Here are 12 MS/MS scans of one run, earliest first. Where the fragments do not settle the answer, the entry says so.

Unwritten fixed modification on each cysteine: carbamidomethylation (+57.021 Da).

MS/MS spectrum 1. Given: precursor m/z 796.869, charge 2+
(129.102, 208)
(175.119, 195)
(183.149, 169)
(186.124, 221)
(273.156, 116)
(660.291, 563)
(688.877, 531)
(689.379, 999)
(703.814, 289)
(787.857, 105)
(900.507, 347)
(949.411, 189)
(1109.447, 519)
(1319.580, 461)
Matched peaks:
175.119,y1 +R
949.411,y8
1109.447,y9 +C
1319.580,y11 +PI
660.291,y11^2
703.814,y12^2 +S
186.124,b2 +GK
273.156,b3 +S
787.857,prec-NH3^2
Suggested sequence: GKSPICGNSICQDR as its M+1 isotope
ID confidence: 90%
Could also be: none close

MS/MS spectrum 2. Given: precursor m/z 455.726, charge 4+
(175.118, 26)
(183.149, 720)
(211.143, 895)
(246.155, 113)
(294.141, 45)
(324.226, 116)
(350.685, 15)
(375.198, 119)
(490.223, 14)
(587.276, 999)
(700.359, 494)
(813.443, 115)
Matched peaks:
175.118,y1 +R
587.276,y5
294.141,y5^2
700.359,y6 +I
350.685,y6^2
Suggested sequence: SHYITLEM[Oxidation]QIEDAPR as its M+1 isotope
ID confidence: 20%
Could also be: ASEETDKAIVRMNEAR 5%
More than one sequence is compatible with the scan.

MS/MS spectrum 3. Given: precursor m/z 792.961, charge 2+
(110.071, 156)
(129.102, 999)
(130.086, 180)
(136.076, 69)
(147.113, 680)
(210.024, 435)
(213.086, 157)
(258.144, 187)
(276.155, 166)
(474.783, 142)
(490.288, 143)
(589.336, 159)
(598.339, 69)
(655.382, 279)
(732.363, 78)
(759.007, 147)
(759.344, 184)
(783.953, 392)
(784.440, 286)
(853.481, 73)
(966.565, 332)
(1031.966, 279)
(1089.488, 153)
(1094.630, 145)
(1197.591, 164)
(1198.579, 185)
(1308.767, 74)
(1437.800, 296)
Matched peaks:
147.113,y1 +K
276.155,y2 +E
490.288,y4 +TL
655.382,b6
853.481,b8 +PT
966.565,b9 +I
1094.630,b10 +Q
598.339,b11^2 +T
1308.767,b12 +L
1437.800,b13 +E
129.102,y1-H2O
130.086,y1-NH3
258.144,y2-H2O
474.783,b9-H2O^2
589.336,b11-H2O^2
783.953,prec-NH3^2
Suggested sequence: RLSLANPTIQTLEK as its M+1 isotope
ID confidence: 70%
Could also be: RLSLANPTIQTIEK as its M+1 isotope 25%
These differ only by I and L, which have the same mass.

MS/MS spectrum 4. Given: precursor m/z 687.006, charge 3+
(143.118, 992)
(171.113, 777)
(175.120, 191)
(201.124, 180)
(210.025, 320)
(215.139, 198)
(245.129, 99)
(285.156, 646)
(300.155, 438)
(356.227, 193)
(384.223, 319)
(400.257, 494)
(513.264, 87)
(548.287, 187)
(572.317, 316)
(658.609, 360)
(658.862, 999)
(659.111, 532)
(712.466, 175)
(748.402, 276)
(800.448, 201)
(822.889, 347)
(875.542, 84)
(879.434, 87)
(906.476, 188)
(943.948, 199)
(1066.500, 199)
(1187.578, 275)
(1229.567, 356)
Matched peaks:
175.120,y1 +R
548.287,y4 +MLE
748.402,y6 +SI
906.476,y8 +SA
1066.500,y9 +C
1229.567,y10 +Y
822.889,y14^2
879.434,y15^2 +L
943.948,y16^2 +E
171.113,b2 +AV
300.155,b3 +E
143.118,a2
201.124,LS internal
Suggested sequence: AVELSAEKYCSASIMLER as its M+2 isotope
ID confidence: 99%
Could also be: none close

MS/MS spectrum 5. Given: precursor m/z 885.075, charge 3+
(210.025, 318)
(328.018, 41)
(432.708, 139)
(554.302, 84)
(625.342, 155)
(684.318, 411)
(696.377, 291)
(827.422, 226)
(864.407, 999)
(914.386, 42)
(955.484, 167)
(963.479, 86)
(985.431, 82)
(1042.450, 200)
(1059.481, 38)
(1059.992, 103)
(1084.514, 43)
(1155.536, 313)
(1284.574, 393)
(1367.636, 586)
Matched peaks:
554.302,y4
625.342,y5 +A
696.377,y6 +A
827.422,y7 +M
955.484,y8 +Q
1084.514,y9 +E
1367.636,y12 +PDA
684.318,y12^2
914.386,b7
985.431,b8 +A
1042.450,b9 +G
1155.536,b10 +I
1284.574,b11 +E
Suggested sequence: NFQQHCVAGIEPDAEQMAAHLER as its M+2 isotope
ID confidence: 99%
Could also be: none close

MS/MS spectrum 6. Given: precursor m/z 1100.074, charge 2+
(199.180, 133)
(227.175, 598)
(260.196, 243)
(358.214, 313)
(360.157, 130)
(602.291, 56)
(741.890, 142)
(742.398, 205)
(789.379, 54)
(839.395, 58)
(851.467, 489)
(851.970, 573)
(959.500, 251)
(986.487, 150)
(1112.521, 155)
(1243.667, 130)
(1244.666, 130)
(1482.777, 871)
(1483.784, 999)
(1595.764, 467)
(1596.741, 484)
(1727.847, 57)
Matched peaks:
260.196,y2 +LK
959.500,y8
1243.667,y11 +GLN
1482.777,y14 +PAA
741.890,y14^2
227.175,b2 +II
358.214,b3 +M
199.180,a2
360.157,MLD internal
742.398,y14^2 M+1
1244.666,y11 M+1
1483.784,y14 M+1
Suggested sequence: IIMLDEPAAGLNPKETEDLK as its M+2 isotope
ID confidence: 90%
Could also be: none close

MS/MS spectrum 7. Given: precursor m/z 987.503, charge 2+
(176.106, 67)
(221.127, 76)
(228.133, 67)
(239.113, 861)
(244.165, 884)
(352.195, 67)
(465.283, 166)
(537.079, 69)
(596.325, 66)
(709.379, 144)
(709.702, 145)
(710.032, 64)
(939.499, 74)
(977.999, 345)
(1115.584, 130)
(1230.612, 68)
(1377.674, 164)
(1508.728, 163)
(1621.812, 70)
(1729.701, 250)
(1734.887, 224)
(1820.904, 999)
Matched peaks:
1115.584,y10
1230.612,y11 +D
1377.674,y12 +F
1508.728,y13 +M
1621.812,y14 +L
1734.887,y15 +L
239.113,b2 +HT
352.195,b3 +L
465.283,b4 +L
596.325,b5 +M
977.999,prec-H2O^2
Suggested sequence: HTLLMFDAFHDVAEKAK as its M+1 isotope
ID confidence: 90%
Could also be: none close

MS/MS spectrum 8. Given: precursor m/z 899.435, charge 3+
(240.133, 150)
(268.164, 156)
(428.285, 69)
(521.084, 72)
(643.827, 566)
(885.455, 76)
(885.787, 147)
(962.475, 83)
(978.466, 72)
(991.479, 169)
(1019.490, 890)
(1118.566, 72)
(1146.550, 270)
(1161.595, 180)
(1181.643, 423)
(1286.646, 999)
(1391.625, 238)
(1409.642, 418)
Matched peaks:
962.475,y10
1019.490,y11 +G
1118.566,y12 +V
1286.646,y14 +PA
643.827,y14^2
1409.642,b14
1146.550,b24^2
1391.625,b14-H2O
268.164,PAV internal
Suggested sequence: GDLANWHTGAEGSIPAVGGAMDLATGAR as its M+1 isotope
ID confidence: 60%
Could also be: none close

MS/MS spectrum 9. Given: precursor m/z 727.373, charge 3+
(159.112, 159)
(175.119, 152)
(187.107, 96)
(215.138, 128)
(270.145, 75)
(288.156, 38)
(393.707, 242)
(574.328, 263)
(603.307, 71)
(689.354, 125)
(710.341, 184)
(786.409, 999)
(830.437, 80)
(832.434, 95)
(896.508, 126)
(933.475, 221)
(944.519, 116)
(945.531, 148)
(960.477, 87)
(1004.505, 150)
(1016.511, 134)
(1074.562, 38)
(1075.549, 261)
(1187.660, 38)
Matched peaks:
175.119,y1 +R
574.328,y5
689.354,y6 +D
786.409,y7 +P
393.707,y7^2
933.475,y8 +F
1004.505,y9 +A
1075.549,y10 +A
187.107,b2 +SV
288.156,b3 +T
270.145,b3-H2O
603.307,b6-H2O
159.112,a2
215.138,TL internal
Suggested sequence: SVTLGYPDTAVAAFPDAVTQR as its M+1 isotope
ID confidence: 90%
Could also be: none close

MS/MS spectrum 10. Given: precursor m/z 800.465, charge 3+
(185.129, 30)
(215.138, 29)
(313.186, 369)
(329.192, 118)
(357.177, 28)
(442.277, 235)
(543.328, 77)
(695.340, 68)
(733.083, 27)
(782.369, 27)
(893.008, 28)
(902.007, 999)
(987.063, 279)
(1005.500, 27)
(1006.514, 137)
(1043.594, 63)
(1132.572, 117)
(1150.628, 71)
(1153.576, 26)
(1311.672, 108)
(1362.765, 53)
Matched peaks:
329.192,y3 +PGR
442.277,y4 +L
1150.628,y10
1362.765,y12 +VI
902.007,y16^2
987.063,y18^2 +GI
1043.594,y19^2 +L
185.129,b2 +LA
313.186,b3 +Q
893.008,y16-H2O^2
215.138,TL internal
Suggested sequence: LAQLGIPTLEVISQHKLDLPGR as its M+1 isotope
ID confidence: 65%
Could also be: LAQLGIPTLEVISQHKLDIPGR as its M+1 isotope 25%
These differ only by I and L, which have the same mass.

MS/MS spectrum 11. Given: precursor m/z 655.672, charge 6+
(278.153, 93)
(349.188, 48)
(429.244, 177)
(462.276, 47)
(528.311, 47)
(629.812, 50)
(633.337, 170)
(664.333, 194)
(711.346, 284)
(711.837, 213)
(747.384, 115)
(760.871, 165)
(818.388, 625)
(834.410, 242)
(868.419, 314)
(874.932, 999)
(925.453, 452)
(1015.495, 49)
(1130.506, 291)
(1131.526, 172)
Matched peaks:
278.153,y2 +MK
633.337,y6
747.384,y7 +N
834.410,y8 +S
429.244,b5
528.311,b6 +V
Suggested sequence: KGSGVVTAADIQLDHDVEIVN[Deamidated]PDHVIANLASNGALNMK as its M+2 isotope
ID confidence: 20%
Could also be: KGSGVVTAADIQLDHDVEIVNPDHVIAN[Deamidated]LASNGALNMK as its M+2 isotope 20%; KGSGVVTAADIQLDHDVEIVNPDHVIANLASNGALNMK as its M+3 isotope 15%; KGSGVVTAADIQ[Deamidated]LDHDVEIVNPDHVIANLASNGALNMK as its M+2 isotope 5%
A deamidated peptide is hard to tell from a heavier isotope of the unmodified one.

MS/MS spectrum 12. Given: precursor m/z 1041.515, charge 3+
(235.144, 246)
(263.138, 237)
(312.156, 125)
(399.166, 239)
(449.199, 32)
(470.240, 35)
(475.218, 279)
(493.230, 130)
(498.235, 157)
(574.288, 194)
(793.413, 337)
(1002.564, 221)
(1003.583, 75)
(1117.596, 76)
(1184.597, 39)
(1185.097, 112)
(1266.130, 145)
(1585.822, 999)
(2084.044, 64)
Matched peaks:
1002.564,y9
1117.596,y10 +N[Deamidated]
1585.822,y14
793.413,y14^2
1184.597,y21^2
1266.130,y22^2 +Y
263.138,b2 +YV
493.230,b4 +ET
475.218,b4-H2O
574.288,b5-H2O
235.144,a2
312.156,VPD internal
399.166,PDW internal
449.199,VYGE internal
498.235,VPDW internal
Suggested sequence: YVETVYGEVPDWVPLEEN[Deamidated]GVKFEAPVR
ID confidence: 90%
Could also be: none close

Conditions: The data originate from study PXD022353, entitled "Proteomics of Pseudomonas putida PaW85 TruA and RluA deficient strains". The sample material stems from Pseudomonas putida KT2440. Experimental condition: strain: PaW85 (KT2440 isogenic); material: whole cells; genotype: wild type; medium: M9 glucose + casamino acids; time: mid-log phase. Proteolytic enzyme: trypsin. The peptides were measured on LTQ Orbitrap XL.